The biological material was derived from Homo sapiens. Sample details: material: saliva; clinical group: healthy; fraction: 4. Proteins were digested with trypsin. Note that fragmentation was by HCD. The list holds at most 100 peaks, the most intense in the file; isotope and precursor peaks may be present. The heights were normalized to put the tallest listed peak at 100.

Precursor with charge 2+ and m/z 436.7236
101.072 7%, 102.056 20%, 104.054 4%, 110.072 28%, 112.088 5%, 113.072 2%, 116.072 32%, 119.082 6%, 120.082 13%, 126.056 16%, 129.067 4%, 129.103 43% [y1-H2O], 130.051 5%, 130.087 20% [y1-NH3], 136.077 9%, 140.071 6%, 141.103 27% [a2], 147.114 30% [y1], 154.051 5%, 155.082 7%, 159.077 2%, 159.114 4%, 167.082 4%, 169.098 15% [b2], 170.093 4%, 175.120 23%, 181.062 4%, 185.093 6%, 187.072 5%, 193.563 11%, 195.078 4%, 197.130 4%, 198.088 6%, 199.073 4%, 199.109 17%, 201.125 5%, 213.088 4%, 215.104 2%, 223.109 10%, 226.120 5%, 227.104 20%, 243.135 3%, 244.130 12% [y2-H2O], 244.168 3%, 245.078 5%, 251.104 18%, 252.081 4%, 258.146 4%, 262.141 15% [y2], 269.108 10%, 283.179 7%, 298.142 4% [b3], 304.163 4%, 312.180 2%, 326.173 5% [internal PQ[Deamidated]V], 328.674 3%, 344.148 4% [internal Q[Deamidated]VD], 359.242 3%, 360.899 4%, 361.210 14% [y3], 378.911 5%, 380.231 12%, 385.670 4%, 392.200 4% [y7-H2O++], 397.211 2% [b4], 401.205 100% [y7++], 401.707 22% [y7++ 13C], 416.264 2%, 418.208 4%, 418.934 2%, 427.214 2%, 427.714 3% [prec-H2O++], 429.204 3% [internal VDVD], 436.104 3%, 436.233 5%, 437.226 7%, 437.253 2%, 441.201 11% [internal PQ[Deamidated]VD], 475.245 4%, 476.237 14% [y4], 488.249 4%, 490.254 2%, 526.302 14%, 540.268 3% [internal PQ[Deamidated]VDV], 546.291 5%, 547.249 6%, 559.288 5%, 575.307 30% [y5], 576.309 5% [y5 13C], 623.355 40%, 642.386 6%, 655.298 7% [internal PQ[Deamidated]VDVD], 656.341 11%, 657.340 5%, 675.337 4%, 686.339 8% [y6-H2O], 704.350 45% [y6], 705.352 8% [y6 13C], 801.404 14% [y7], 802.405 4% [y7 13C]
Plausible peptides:
1. APQ[Deamidated]VDVDK (confidence 0.99)
Modifications: deamidation on Q3
Elemental formula: C37H61N9O15
Backbone bonds with an ion: 7 of 7
From protein: Glycine--tRNA ligase (GARS1, P41250)
Neutral mass: 871.433 Da